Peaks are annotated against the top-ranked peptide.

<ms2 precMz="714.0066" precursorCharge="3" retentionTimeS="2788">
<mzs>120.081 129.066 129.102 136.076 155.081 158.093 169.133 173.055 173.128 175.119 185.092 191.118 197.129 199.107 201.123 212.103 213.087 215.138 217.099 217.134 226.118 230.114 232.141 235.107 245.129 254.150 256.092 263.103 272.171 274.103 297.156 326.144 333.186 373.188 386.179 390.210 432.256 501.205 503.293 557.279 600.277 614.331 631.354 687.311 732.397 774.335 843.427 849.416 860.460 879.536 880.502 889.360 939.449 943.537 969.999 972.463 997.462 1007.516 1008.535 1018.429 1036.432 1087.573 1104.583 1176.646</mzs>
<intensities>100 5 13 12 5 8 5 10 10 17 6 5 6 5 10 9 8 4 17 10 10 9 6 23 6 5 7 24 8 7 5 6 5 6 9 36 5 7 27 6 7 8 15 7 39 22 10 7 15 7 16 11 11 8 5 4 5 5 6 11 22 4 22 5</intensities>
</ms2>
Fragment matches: Imm-F (120.081), y1-NH3 (158.093), y1 (175.119), int. DP-CO (185.092), int. QT-H2O (212.103), int. DP (213.087), int. PF-CO (217.134), int. QT (230.114), y2 (232.141), a2 (235.107), int. PF (245.129), b2 (263.103), y3 (333.186), y4-NH3 (373.188), int. DRN (386.179), y4 (390.210), int. DRND (501.205), y5 (503.293), y6-NH3 (614.331), y6 (631.354), y7 (732.397), y8-NH3 (843.427), y8 (860.460), y17²⁺ (939.449), y9 (1007.516), b9-H2O (1018.429), b9 (1036.432), y10 (1104.583)
Putative peptide: FDSSVDRNDPFQTQIGTGR (prob. 0.99)
Matched intensity: 63%; Cleavages seen: 11 of 18; From protein: peptidylprolyl isomerase (NFIA_058120, A1DNU1); Residues: 37-55; Residues the ladder does not order: F1-D2, S3-D9

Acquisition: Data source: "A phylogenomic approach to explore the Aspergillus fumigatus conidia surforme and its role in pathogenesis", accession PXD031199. Conditions of this sample: material: conidial surface peptides (trypsin shaving); medium: potato dextrose agar. The digesting enzyme was trypsin. The mass spectrometer was Q Exactive HF.